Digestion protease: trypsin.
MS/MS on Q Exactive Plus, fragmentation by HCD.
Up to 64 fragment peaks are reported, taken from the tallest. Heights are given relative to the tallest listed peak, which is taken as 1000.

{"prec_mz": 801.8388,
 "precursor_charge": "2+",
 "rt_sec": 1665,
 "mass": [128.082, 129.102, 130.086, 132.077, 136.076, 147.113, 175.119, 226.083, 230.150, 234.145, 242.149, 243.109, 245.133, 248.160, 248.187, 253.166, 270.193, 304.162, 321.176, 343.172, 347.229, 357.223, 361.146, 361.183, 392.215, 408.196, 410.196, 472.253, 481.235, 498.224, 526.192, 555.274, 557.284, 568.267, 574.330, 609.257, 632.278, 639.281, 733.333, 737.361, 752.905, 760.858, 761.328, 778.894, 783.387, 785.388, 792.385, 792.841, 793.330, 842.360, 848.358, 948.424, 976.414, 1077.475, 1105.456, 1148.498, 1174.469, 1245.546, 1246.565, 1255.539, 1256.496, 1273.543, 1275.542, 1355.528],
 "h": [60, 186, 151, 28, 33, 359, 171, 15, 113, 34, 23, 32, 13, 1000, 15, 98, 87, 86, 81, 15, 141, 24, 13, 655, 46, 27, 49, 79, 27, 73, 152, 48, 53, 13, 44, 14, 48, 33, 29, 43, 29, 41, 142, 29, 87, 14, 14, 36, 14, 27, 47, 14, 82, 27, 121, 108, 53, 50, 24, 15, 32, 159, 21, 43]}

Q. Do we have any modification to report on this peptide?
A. Yes, namely carbamidomethylation on C5 and trioxidation on C10.

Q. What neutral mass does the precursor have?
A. The expression (m/z − 1.00728) × 2 evaluates to 1601.663 Da.

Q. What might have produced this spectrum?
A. LRSDC(cam)ESQEC(triox)VTK
How sure: 90%
Runners-up: none found

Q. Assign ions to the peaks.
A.
129.102 → y1-18
130.086 → y1-17
147.113 → y1
230.150 → y2-18
248.160 → y2
253.166 → b2-17
270.193 → b2
347.229 → y3
357.223 → b3
472.253 → b4
498.224 → y4
609.257 → y5-18
632.278 → b5
733.333 → a6
761.328 → b6
792.841 → precursor-18^2+
793.330 → precursor-17^2+
842.360 → y7
848.358 → b7
948.424 → a8
976.414 → b8
1105.456 → b9
1355.528 → b11

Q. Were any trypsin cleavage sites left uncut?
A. 1 missed: after R2.